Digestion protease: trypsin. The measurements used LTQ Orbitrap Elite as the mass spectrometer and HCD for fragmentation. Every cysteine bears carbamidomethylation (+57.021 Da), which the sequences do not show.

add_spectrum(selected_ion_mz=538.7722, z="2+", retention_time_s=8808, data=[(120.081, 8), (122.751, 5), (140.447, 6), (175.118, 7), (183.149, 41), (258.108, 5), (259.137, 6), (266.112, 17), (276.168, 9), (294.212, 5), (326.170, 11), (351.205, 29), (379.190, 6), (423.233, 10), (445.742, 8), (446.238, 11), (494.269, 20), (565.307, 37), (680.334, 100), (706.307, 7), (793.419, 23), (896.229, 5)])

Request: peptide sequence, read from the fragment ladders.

A neutral mass of 1075.530 Da follows from the precursor at m/z 538.7722 with charge 2+.

y-ion series, C-terminus onward, starting at 19.018 (water plus a proton):
y1 175.118: +156.100 = R
y2 276.168: +101.050 = T
y3 423.233: +147.065 = F
y4 494.269: +71.036 = A
y5 565.307: +71.038 = A
y6 680.334: +115.027 = D
y7 793.419: +113.085 = L/I
Last y -> MH+ (whole peptide): 283.12 = a gap, perhaps P + W

What the steps support is [283.12]LDAAFTR; they leave the rest open. Each L may be isoleucine.

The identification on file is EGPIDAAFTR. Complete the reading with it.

283.12 = EGP (calculated 283.117)
Total: 1075.530 Da calculated, 1075.530 Da from the precursor.

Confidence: 0.99
Annotated peaks: Imm-F = 120.081; y1 = 175.118; int DAA = 258.108; y2-NH3 = 259.137; b3-H2O = 266.112; y2 = 276.168; int PID = 326.170; y3 = 423.233; y8^2 = 445.742; y4 = 494.269; y5 = 565.307; y6 = 680.334; y7 = 793.419